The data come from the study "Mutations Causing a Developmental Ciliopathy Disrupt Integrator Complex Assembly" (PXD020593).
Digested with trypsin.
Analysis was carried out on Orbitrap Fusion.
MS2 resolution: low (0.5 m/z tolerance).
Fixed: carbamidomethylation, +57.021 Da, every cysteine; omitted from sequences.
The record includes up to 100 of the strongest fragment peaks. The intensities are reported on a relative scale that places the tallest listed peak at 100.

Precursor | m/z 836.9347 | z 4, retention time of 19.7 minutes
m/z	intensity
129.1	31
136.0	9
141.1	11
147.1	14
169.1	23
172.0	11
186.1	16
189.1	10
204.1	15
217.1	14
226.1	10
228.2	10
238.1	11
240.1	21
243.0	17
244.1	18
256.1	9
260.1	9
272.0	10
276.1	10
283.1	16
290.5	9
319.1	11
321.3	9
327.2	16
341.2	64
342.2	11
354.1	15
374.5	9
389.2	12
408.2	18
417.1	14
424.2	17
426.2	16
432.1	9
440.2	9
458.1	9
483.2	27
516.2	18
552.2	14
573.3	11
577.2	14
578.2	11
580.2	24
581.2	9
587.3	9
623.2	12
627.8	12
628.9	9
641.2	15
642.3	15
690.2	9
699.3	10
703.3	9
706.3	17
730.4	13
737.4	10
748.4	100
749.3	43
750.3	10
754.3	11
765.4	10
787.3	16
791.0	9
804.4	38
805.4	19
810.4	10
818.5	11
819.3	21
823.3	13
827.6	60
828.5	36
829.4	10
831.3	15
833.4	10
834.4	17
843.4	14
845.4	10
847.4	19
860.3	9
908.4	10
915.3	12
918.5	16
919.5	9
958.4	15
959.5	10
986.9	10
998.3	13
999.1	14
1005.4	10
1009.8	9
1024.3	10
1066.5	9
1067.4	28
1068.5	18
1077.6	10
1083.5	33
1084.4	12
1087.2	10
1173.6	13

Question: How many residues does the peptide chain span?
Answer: 35 amino acid residues.

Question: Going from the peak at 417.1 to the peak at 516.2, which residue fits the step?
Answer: The spacing of 99.1 matches valine (V), whose residue mass is 99.1.

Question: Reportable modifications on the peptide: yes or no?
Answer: No, none to report.

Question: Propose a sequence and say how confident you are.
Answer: SEEAVKPPTQPGQPAATPAGQEPASAVPAPAAPPK (99%)

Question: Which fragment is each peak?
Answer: 147.1: y1 | 244.1: y2 | 341.2: y3 | 483.2: y5 | 580.2: y6 | 748.4: y8 | 847.4: y9 | 918.5: y10 | 1173.6: y13 | 217.1: b2 | 417.1: b4 | 516.2: b5 | 1067.4: b10 | 845.4: b17++ | 129.1: y1-H2O | 226.1: y2-H2O | 730.4: y8-H2O | 581.2: y6 isotope | 749.3: y8 isotope | 919.5: y10 isotope | 1068.5: b10 isotope

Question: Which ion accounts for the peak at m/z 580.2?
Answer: m/z 580.2, ion y6, the last 6 residues (PAAPPK), charge 1+.

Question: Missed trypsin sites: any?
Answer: Zero.

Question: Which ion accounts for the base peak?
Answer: At m/z 748.4: y8, corresponding to the last 8 residues (PAPAAPPK), charge 1+.

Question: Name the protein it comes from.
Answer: Brahma-associated protein 111kD (Bap111, Q9BIW6, Drosophila melanogaster), residues 354 to 388 (other genes whose proteins hold it: 1).